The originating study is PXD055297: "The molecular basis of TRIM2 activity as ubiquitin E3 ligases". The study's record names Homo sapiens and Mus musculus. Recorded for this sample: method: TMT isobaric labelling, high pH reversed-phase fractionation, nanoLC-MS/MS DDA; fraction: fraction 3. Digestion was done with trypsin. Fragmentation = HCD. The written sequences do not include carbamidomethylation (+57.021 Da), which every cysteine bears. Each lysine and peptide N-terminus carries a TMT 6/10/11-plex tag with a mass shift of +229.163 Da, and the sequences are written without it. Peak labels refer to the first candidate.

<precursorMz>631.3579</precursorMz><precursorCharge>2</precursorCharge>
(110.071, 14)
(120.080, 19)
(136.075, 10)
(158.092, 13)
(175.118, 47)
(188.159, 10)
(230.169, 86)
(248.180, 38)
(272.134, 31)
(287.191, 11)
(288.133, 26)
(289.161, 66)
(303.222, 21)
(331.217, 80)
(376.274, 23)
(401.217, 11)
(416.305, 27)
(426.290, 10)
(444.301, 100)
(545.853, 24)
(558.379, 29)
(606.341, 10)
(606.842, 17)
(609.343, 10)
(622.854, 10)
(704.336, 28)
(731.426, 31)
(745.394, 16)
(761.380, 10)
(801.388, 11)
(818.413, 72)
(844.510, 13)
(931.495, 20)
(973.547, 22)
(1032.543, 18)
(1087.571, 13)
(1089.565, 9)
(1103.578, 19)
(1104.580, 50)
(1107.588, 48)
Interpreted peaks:
y1 +R 175.118
y2 +N 289.161
y6 818.413
y7 +I 931.495
b1 +T 331.217
b2 +I 444.301
b4 +PW(+3.99) 731.426
b5 +L 844.510
b6 +E 973.547
y1-NH3 158.092
y2-NH3 272.134
y5-NH3 704.336
y6-NH3 801.388
b2-H2O 426.290
a1 303.222
a2 416.305
internal PW(+3.99) 288.133
internal IPW(+3.99) 401.217
whole tag 230.169
Rank 1: TIPW(+3.99)LENR
P(correct): 90%
Elemental formula: C54[13C]4H93N14[15N]O16
Precursor mass error: -1.3 ppm
Matched intensity: 64%
Bond coverage: 6 of 7
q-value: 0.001
Neutral mass: 1260.701 Da